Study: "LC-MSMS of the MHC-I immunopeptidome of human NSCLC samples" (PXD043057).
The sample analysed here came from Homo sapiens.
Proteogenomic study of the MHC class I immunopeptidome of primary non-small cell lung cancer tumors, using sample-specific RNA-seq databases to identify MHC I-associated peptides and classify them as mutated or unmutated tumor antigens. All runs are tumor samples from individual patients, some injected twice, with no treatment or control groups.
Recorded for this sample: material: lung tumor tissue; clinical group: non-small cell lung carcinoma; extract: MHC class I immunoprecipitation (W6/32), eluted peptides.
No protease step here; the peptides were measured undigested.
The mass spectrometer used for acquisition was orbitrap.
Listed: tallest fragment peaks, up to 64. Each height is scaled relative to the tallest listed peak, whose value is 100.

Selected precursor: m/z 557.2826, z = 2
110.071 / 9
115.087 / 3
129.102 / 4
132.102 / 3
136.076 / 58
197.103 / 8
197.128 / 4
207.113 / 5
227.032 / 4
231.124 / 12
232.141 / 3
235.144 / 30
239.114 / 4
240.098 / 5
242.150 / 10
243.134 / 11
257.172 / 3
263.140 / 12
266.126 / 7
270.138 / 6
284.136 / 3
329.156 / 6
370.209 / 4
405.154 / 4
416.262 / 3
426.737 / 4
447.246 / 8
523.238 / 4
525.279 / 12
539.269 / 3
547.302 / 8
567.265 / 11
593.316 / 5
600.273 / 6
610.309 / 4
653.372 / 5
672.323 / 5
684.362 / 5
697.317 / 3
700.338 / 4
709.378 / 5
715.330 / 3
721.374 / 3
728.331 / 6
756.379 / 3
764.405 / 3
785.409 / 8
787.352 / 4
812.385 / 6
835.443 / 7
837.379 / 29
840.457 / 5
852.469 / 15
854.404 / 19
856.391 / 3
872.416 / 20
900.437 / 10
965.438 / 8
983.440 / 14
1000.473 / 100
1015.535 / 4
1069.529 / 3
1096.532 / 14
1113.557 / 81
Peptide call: GRDTHMRQI
How sure: very high, 99%
Elemental formula: C44H76N18O14S | Calculated monoisotopic mass: 1112.5509 Da | Error: -0.2 ppm | Intensity explained: 35% | Organism: Homo sapiens | Observed mass: 1112.551 Da | Residues the ladder does not order: G1-R2
Identified fragments:
110.071 H immonium
132.102 y(1)
197.103 b(2)-NH3
242.150 y(2)-H2O
243.134 y(2)-NH3
284.136 b(5)²⁺
329.156 b(3)
416.262 y(3)
539.269 a(5)
547.302 y(4)
567.265 b(5)
684.362 y(5)
785.409 y(6)
837.379 b(7)-NH3
854.404 b(7)
900.437 y(7)
965.438 b(8)-NH3
1113.557 precursor
Further peaks fit a co-eluting peptide: VYAQKHQQL/2 at m/z 557.80, with b(2) 263.140, y(4) 525.279, y(5) 653.372, y(7) 852.469, y(8) 1015.535